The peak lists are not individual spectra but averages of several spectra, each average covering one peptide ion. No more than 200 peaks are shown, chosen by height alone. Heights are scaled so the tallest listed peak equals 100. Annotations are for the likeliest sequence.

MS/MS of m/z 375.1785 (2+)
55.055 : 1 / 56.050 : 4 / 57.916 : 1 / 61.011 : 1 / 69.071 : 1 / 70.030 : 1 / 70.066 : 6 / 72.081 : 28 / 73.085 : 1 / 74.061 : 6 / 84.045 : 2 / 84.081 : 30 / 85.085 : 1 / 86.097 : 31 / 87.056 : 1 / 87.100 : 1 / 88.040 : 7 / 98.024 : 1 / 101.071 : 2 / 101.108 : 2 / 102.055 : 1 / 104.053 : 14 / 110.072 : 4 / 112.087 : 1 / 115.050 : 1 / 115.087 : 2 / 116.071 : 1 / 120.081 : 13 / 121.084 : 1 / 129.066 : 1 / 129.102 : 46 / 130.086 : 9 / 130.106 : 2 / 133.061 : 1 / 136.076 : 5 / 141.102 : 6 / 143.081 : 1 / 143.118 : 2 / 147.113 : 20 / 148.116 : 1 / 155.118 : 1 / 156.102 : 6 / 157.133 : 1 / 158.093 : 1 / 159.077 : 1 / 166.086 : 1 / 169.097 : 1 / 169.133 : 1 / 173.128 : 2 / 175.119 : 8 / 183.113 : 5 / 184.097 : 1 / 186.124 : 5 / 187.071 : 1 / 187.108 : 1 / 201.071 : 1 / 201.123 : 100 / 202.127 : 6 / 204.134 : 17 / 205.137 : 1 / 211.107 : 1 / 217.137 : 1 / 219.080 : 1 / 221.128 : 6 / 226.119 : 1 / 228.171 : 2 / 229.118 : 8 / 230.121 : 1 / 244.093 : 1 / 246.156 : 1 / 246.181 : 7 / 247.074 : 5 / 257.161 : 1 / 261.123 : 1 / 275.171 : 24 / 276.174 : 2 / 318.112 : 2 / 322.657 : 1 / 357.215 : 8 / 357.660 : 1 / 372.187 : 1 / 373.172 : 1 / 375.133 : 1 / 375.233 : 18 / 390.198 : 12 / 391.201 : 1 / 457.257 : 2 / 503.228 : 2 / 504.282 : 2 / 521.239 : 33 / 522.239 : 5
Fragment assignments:
84.08	Imm-K-NH3
85.09	Imm-K-NH3 isotope
86.10	Imm-L/I
87.10	Imm-L/I isotope
88.04	a1
101.07	AG-CO internal
101.11	Imm-K
104.05	Imm-M
129.07	AG internal
129.10	y1-H2O
130.09	y1-NH3
130.11	y1-H2O isotope
147.11	y1
148.12	y1 isotope
159.08	DA-CO internal
186.12	y2-H2O
187.07	DA internal
187.11	y2-NH3
201.12	a2
202.13	a2 isotope
204.13	y2
205.14	y2 isotope
211.11	b2-H2O
219.08	MD-CO internal
229.12	b2
230.12	b2 isotope
244.09	DAG internal
247.07	MD internal
257.16	y3-H2O
261.12	y5^2+
275.17	y3
276.17	y3 isotope
318.11	MDA internal
372.19	y4-H2O
373.17	y4-NH3
375.13	MDAG internal
390.20	y4
391.20	y4 isotope
503.23	y5-H2O
521.24	y5
522.24	y5 isotope
Peptide call: DIMDAGK
Confidence: almost certain, 99%
Molecular formula: C30H52N8O12S
Protein: Adenylate kinase (adk, P69441)

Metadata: Sample origin: Escherichia coli. Ion dissociation was performed by HCD.